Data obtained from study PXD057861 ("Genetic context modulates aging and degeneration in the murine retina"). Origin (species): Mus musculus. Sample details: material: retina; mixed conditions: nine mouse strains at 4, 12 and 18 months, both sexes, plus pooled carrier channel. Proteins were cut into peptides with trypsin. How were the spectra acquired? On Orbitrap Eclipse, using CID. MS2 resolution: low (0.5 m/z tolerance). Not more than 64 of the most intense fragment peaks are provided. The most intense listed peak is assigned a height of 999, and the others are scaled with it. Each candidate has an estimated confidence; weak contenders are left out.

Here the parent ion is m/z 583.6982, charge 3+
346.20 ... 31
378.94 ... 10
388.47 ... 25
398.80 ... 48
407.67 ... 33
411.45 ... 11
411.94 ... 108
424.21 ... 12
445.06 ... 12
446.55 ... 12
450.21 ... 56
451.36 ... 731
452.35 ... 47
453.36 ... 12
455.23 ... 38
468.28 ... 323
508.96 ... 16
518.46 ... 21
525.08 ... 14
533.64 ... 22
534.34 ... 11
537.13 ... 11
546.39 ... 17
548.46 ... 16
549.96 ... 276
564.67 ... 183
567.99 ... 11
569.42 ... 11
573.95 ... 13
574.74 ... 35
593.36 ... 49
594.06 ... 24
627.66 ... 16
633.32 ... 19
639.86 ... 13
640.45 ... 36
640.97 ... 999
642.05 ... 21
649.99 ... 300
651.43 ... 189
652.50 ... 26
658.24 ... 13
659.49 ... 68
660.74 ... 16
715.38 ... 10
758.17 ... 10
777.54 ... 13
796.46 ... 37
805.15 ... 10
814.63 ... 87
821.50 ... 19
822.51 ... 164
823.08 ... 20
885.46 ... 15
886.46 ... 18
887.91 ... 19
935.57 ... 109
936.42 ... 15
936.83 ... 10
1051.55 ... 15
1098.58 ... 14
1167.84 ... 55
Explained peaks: 398.80 is y4-H2O++, 407.67 is y4++, 411.94 is b4++, 451.36 is y1+, 452.35 is y1+ M+1, 468.28 is b5++, 549.96 is b6++, 593.36 is b7++, 640.97 is b8-H2O++, 649.99 is b8++, 651.43 is y3+, 652.50 is y3+ M+1, 659.49 is b3+, 796.46 is y4-H2O+, 814.63 is y4+, 822.51 is b4+, 935.57 is b5+, 936.42 is b5+ M+1
Candidate peptides:
#1 (+304.21)-LLQYLYSLK(+304.21) (almost certain)
PTMs: a TMTpro tag on the N-terminus and a TMTpro tag on K9; Elemental formula: C72[13C]14H139N13[15N]4O20; Matched intensity: 79%; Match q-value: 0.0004; From protein: Protein farnesyltransferase subunit beta (Fntb, Q8K2I1); Taxon: Mus musculus; Precursor neutral mass: 1748.073 Da